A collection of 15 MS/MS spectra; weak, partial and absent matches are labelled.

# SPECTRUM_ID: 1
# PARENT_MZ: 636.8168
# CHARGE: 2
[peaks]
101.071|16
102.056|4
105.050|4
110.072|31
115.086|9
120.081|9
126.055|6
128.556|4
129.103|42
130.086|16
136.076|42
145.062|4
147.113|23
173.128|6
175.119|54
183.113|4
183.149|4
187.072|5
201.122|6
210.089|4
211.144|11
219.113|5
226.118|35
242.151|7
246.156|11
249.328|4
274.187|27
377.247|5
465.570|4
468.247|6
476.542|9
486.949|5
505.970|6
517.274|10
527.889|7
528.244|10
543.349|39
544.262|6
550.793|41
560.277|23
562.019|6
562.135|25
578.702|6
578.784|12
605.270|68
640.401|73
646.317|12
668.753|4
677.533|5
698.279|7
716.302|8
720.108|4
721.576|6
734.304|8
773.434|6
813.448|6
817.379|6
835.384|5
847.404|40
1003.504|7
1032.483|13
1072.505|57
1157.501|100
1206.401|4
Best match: LSPQLEPSC(+57.02)NK (prob. 85%)
What each peak is: 605.270 y5; 1072.505 y9; 129.103 y1-H2O; 847.404 y7; 147.113 y1; 130.086 y1-NH3; 101.071 imm(Q); 528.244 y9-NH3 2+; 734.304 y6; 716.302 y6-H2O; 201.122 b2; 468.247 internal PQLE; 173.128 a2; 102.056 imm(E); 183.113 b2-H2O

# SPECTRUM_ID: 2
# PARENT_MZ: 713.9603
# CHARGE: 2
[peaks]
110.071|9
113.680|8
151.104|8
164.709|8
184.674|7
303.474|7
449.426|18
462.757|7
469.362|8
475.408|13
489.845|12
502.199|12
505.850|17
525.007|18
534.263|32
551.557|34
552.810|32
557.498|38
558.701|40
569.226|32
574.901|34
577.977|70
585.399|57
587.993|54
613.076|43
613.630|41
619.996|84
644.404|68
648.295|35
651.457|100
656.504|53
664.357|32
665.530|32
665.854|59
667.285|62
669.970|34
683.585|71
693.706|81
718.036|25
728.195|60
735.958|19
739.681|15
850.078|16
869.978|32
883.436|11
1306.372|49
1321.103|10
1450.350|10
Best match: unassigned

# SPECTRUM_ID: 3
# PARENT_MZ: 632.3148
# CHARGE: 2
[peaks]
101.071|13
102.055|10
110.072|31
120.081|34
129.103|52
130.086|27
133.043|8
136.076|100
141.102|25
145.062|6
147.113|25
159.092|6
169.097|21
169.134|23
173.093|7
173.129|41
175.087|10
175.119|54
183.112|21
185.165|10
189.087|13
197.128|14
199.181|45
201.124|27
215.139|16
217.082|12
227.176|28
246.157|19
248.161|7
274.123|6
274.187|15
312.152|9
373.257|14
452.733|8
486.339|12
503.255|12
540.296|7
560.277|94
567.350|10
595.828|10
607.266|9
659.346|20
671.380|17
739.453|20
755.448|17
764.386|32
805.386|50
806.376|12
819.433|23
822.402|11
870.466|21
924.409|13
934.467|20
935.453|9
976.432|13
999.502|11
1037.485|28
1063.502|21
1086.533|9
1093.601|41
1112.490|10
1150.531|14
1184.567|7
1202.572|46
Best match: LSEDGEM(+15.99)IVVR (prob. 98%)
What each peak is: 175.119 y1; 173.129 a2; 201.124 b2; 819.433 y7; 1063.502 y9; 870.466 y8-CH4SO; 183.112 b2-H2O; 934.467 y8; 274.187 y2; 1150.531 y10; 373.257 y3; 486.339 y4; 102.055 imm(E); 312.152 b3-H2O

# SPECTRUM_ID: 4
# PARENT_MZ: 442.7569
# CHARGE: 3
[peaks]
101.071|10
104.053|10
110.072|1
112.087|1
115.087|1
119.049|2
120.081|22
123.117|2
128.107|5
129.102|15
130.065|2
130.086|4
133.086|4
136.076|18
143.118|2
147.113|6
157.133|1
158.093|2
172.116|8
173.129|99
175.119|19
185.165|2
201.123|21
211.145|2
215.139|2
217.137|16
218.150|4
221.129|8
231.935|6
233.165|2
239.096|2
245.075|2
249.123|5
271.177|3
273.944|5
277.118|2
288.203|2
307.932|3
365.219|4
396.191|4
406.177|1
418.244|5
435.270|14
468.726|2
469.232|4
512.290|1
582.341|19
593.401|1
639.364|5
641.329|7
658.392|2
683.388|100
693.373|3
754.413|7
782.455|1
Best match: unknown

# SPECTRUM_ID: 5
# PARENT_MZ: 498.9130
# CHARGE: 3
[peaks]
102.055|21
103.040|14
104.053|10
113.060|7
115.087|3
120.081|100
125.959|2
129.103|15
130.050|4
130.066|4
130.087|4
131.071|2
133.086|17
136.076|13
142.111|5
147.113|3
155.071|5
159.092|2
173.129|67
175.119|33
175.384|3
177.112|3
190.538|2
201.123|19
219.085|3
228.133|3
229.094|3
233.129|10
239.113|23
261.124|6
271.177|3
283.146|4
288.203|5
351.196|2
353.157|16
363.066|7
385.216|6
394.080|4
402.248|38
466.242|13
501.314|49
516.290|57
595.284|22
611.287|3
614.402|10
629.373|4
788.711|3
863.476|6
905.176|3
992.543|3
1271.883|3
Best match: no peptide assigned

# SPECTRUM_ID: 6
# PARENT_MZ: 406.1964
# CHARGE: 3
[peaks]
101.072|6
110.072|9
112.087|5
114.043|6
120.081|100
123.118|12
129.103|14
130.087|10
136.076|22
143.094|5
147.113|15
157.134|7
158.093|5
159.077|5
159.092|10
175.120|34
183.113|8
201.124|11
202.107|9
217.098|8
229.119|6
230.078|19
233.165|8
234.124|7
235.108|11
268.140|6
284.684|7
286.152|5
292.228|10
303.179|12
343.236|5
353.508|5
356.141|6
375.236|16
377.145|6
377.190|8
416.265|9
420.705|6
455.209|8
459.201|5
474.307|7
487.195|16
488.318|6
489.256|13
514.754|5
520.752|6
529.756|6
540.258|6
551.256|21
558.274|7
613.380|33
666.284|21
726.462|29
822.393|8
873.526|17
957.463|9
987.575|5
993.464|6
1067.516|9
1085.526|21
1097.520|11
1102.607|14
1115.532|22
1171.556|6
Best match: none found

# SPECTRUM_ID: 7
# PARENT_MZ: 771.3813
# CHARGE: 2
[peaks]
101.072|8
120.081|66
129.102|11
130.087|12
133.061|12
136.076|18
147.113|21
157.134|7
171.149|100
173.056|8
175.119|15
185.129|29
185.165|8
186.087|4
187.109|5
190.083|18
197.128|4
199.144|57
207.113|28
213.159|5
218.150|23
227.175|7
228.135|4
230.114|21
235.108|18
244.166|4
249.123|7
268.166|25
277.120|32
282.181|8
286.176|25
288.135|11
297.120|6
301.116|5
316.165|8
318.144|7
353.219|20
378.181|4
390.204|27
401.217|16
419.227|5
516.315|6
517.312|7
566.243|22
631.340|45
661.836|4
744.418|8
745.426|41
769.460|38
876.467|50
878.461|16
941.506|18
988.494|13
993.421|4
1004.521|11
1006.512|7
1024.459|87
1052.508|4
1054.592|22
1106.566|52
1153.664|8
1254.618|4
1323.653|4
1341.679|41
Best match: IAFSVPDFVGMAC(+57.02)K (prob. 60%)
What each peak is: 1024.459 y9; 120.081 imm(F); 185.129 b2; 566.243 y5; 147.113 y1; 401.217 b4-H2O; 130.087 y1-NH3; 129.102 y1-H2O; 157.134 a2; 419.227 b4; 378.181 y3

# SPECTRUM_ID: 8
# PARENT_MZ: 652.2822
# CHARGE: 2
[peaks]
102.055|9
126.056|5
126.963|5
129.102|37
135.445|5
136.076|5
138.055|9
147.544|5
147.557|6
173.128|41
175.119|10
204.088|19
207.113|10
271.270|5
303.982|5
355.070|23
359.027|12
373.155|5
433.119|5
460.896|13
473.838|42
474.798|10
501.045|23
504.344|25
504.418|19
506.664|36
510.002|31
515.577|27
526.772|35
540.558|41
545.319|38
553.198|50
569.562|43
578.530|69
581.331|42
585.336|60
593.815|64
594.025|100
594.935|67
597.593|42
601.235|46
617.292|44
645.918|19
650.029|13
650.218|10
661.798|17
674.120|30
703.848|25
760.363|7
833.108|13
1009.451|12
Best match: no reliable match

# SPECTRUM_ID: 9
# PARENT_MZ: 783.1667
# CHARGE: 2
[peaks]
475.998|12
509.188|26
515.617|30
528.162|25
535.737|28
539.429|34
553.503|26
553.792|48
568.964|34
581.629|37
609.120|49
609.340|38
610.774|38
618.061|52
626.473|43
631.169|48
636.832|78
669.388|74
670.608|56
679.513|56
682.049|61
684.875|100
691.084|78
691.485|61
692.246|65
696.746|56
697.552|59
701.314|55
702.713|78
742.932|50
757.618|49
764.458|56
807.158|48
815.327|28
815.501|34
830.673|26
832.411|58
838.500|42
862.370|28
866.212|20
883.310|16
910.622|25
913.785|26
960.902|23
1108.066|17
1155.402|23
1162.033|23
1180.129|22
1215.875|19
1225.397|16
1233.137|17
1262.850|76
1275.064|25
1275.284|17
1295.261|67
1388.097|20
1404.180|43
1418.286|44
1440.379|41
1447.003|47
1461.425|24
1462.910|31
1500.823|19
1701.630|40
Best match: unidentified

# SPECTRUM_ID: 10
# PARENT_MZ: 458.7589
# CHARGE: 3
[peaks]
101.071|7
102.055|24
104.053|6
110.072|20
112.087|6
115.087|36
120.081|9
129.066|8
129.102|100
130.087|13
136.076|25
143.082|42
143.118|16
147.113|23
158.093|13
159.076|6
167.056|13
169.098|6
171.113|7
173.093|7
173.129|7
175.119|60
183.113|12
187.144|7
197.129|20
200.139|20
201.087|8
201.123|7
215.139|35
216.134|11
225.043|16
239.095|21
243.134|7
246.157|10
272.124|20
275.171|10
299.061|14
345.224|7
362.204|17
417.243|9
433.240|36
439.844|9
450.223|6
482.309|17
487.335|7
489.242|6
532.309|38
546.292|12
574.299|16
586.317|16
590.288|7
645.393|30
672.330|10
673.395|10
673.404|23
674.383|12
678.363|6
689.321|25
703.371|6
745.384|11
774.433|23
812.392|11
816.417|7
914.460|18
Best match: unknown

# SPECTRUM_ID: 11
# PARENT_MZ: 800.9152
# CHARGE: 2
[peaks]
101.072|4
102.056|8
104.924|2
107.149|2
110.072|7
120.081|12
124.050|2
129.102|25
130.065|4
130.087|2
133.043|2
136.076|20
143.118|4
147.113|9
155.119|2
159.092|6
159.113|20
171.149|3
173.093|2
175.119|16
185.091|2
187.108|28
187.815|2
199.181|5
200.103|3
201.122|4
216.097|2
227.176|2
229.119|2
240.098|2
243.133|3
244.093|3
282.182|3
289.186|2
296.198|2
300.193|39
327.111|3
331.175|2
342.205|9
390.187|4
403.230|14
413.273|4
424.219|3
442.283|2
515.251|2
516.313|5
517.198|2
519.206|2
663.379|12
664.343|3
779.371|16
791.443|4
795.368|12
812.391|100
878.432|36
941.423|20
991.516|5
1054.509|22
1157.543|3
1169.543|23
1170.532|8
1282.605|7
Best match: none found

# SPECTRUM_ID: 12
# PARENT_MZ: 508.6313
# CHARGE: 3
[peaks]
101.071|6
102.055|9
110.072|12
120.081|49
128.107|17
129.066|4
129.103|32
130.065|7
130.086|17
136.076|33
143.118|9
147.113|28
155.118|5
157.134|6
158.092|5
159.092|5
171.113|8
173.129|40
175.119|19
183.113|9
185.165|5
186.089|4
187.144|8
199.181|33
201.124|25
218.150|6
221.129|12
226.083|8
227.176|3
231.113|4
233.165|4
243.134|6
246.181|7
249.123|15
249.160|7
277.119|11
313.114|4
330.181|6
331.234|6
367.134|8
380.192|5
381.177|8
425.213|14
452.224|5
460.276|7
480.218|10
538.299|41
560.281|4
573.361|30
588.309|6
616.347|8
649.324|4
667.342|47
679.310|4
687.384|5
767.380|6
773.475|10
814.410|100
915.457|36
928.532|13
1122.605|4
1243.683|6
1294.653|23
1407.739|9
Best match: no reliable match

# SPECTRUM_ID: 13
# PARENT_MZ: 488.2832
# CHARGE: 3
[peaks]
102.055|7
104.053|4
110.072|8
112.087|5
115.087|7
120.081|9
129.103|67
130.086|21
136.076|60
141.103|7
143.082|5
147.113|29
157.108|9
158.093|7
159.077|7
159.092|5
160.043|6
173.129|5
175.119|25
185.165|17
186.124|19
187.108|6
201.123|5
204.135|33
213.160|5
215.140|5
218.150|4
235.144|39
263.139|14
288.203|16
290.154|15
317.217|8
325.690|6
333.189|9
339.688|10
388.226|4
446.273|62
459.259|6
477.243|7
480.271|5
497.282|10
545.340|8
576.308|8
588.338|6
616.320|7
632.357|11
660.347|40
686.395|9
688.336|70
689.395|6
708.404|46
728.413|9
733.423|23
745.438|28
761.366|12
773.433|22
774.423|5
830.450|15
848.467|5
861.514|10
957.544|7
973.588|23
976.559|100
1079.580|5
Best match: unidentified

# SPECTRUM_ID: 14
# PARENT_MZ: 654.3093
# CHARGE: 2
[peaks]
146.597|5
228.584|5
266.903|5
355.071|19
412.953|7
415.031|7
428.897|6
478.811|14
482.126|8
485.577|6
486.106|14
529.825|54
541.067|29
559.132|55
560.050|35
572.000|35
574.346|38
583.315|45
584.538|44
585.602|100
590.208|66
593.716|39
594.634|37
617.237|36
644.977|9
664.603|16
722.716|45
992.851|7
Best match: AEEMERMQKR (prob. 25%)
What each peak is: 590.208 b5

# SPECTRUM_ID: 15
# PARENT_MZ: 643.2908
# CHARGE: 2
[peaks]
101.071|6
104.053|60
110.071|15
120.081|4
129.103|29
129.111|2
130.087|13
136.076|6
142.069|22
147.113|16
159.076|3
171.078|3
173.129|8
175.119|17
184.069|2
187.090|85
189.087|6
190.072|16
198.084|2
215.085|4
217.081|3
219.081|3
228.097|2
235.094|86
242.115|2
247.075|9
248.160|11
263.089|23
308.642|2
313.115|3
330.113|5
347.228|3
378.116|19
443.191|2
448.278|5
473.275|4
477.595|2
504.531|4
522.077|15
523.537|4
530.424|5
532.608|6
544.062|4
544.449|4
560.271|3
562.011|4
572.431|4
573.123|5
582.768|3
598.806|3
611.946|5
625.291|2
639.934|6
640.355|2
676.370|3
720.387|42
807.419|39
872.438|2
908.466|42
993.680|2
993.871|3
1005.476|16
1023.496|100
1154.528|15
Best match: none found

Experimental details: Source species: Trypanosoma brucei. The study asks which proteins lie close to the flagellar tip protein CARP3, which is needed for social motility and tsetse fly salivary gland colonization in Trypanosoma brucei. Protein cleavage by trypsin. Data acquired on Q Exactive. Note that fragments of known charge are reported as if singly charged.